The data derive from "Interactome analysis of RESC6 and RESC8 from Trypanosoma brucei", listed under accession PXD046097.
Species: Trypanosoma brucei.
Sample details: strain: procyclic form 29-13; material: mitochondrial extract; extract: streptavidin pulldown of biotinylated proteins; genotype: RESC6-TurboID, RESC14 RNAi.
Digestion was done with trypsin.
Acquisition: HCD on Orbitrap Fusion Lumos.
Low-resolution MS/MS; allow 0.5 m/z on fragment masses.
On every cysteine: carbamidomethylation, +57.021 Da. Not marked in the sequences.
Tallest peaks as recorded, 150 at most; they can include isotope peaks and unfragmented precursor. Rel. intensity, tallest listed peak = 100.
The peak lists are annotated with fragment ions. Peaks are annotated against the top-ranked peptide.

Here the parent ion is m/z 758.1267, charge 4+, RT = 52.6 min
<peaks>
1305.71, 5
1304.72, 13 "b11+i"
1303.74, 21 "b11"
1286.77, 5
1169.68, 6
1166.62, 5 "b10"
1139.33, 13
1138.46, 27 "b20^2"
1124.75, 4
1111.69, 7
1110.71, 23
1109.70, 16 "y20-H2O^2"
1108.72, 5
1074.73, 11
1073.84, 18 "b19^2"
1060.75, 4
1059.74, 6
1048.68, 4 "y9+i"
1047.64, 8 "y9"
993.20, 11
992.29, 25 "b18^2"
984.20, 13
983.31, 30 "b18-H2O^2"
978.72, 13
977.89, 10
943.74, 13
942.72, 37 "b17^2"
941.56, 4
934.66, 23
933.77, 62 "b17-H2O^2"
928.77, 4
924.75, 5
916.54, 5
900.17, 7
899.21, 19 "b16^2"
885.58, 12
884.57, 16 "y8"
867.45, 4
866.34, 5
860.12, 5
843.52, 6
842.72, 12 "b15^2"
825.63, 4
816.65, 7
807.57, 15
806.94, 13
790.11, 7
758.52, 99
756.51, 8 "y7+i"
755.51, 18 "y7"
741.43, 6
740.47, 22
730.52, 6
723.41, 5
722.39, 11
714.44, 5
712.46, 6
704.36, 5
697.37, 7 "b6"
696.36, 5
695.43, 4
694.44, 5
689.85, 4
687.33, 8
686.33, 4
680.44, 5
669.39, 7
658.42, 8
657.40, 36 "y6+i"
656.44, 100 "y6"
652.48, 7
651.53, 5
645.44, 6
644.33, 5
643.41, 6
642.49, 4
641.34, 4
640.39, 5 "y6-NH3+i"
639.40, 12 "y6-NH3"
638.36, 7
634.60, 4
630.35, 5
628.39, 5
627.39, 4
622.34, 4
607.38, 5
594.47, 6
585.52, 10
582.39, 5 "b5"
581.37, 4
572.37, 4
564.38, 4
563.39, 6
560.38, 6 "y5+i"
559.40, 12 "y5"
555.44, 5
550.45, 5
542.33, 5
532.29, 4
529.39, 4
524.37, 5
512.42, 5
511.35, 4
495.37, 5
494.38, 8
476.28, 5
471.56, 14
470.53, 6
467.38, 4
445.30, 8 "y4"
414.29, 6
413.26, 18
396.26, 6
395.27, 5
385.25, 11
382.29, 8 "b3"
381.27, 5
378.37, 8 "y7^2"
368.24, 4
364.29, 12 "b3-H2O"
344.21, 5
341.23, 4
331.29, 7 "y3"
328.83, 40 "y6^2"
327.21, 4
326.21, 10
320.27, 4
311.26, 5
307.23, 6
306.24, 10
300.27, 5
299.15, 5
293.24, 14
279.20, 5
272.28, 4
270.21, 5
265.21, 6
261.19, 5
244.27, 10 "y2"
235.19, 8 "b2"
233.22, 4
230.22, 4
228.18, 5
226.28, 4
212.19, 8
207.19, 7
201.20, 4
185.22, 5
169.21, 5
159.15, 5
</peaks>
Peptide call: FSFLSDPSERHPPDALSVYEVPNNSPK 99%
Formula: C136H201N35O44
Calculated monoisotopic mass: 3028.4567 Da
Taxon: Trypanosoma brucei
Stretches of unproven order: F1-S2, L4-S5, P7-R10, P12-A15, P26-K27